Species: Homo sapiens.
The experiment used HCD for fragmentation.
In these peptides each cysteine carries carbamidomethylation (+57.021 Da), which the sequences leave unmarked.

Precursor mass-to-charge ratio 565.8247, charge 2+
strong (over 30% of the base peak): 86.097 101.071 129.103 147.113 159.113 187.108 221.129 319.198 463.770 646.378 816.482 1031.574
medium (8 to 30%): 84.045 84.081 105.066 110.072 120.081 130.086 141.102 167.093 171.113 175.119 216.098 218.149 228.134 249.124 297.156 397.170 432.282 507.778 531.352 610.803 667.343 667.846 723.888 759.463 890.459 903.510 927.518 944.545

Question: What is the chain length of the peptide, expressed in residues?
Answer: Its length is 11 residues.

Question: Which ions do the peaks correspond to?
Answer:
84.045,imm(Q-NH3)
84.081,imm(K-NH3)
86.097,imm(L/I)
101.071,imm(Q)
129.103,y1-H2O
130.086,y1-NH3
147.113,y1
159.113,a2
171.113,GL internal
187.108,b2
216.098,SQ internal
218.149,y2
297.156,b3-H2O
319.198,y3
432.282,y4
463.770,y9-H2O 2+
507.778,y10-NH3 2+
531.352,y5
646.378,y6
759.463,y7
816.482,y8
927.518,y9-NH3
944.545,y9
1031.574,y10

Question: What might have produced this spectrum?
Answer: {"VSQGLDVLTAK": 0.99}

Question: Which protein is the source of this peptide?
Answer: Vinculin (VCL, P18206), residues 356 to 366.

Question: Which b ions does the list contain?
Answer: b2.

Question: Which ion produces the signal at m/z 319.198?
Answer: You are looking at y3 at m/z 319.198, which corresponds to the last 3 residues (TAK), charge 1+.

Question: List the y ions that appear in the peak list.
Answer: y1, y2, y3, y4, y5, y6, y7, y8, y9 and y10.